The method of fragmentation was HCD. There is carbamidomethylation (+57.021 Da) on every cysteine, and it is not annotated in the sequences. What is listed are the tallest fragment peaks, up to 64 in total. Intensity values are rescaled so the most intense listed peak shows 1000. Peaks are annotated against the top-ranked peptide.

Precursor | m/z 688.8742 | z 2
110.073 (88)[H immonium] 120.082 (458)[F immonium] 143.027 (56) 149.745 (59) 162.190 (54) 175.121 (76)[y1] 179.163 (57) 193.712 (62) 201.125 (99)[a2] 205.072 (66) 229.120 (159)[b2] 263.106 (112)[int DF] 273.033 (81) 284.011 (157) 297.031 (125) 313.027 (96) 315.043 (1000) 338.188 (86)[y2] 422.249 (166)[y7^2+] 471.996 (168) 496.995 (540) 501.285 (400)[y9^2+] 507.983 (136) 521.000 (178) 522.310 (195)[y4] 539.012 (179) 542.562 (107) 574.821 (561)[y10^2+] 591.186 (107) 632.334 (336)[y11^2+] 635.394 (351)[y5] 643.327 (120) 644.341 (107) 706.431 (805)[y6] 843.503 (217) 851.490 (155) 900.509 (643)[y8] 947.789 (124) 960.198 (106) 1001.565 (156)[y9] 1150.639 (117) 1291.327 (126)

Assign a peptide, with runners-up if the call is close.
IDFTGHALALYR - 99%

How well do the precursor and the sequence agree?
Compared with the calculated m/z (688.8697), the error amounts to +6.5 ppm.

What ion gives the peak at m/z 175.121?
That's y1 at m/z 175.121, in other words the last residue (R), charge 1+.

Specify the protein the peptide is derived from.
Rab GDP dissociation inhibitor alpha (GDI1, P31150), residues 182 to 193 (shared; other genes: 1).

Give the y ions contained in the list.
y1, y2, y4, y5, y6, y7, y8, y9, y10 and y11.